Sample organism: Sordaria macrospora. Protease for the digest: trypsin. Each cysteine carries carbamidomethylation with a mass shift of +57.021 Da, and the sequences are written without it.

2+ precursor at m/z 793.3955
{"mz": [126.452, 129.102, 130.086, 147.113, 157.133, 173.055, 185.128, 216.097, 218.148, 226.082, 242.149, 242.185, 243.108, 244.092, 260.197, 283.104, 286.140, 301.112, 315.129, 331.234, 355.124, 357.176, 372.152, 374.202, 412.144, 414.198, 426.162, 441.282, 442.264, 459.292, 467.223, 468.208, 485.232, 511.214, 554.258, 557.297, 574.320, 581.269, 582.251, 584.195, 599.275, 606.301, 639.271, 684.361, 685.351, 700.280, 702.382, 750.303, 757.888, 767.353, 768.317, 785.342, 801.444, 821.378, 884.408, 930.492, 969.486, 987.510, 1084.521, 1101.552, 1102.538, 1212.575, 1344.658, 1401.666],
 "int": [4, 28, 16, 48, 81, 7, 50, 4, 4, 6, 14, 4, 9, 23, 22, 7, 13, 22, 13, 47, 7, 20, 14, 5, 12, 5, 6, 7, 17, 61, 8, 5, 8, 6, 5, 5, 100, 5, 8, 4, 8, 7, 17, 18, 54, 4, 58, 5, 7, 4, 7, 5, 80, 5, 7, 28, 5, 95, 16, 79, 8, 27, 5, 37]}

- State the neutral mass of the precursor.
  Subtract 1.00728 from the m/z and multiply the result by 2: 1584.776 Da.

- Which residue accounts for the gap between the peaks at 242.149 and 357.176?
  For a gap of 115.027, the match is aspartate (D), with residue mass 115.027.

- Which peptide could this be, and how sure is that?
  * ALGDQNGEVQN[+0.9840]QAIK (98%)

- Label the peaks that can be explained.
  y5 574.320, y9 987.510, a2 157.133, y7 801.444, y10 1101.552, y4 459.292, y6 702.382, y6-NH3 685.351, b2 185.128, y1 147.113, y3 331.234, y13 1401.666, y1-H2O 129.102, y8 930.492, y11-NH3 1212.575, DQ internal 244.092, GDQ internal 301.112, y2 260.197, b4 357.176, b7-NH3 639.271, y4-NH3 442.264, y1-NH3 130.086, y10-NH3 1084.521, QN[+0.9840]Q internal 372.152, b3 242.149, N[+0.9840]QA internal 315.129, LGD internal 286.140, QN internal 243.108, b6-NH3 582.251, b5 485.232, b5-H2O 467.223, b6 599.275, GD internal 173.055, b8-NH3 768.317, y4-H2O 441.282, b9 884.408, y11-H2O++ 606.301, y5-NH3 557.297, LGDQ internal 414.198, y9-H2O 969.486, b5-NH3 468.208, b8 785.342, b6-H2O 581.269, DQ-CO internal 216.097, y2-H2O 242.185

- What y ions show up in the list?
  y1, y2, y3, y4, y5, y6, y7, y8, y9, y10 and y13.